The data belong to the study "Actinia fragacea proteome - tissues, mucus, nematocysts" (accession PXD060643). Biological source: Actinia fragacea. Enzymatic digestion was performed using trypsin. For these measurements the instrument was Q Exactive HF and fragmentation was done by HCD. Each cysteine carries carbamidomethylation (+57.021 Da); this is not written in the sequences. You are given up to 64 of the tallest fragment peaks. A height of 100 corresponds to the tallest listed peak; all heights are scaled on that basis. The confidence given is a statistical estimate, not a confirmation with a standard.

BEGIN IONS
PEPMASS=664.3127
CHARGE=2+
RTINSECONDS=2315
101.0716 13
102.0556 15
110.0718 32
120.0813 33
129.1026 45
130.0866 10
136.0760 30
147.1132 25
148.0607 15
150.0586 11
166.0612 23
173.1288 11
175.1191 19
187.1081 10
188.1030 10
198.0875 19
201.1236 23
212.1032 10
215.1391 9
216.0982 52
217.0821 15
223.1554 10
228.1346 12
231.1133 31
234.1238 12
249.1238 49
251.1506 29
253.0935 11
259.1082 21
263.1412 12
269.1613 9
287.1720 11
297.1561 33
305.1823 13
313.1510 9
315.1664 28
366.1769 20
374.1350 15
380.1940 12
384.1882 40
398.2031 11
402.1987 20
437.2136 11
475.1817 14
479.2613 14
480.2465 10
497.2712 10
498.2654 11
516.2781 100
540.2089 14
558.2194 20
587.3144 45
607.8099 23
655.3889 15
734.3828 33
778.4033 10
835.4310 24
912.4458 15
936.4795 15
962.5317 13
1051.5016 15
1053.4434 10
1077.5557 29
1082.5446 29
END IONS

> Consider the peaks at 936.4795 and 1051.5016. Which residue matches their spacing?
The separation is 115.0221, consistent with aspartate (D) at residue mass 115.0269.

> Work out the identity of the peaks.
ion	m/z
y1	147.1132
y3	305.1823
y5	516.2781
y6	587.3144
y7	734.3828
y8	835.4310
y9	936.4795
y10	1051.5016
y1-H2O	129.1026
y1-NH3	130.0866
y2-NH3	187.1081
y3-H2O	287.1720
y4-NH3	402.1987
y5-H2O	498.2654
b2-H2O	259.1082
b3-H2O	374.1350
b4-H2O	475.1817
a1	102.0556
a2	249.1238
internal-PNT	313.1510
internal-APNT	384.1882
immonium F	120.0813

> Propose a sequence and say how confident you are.
EFDTTFAPNTGK (confidence 0.99)

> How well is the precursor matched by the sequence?
+1.2 ppm, based on a calculated m/z of 664.3119.

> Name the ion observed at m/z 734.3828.
The peak at m/z 734.3828 is assigned to y7, which represents the last 7 residues (FAPNTGK), charge 1+.

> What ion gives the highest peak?
m/z 516.2781 is labelled y5, which refers to the last 5 residues (PNTGK), charge 1+.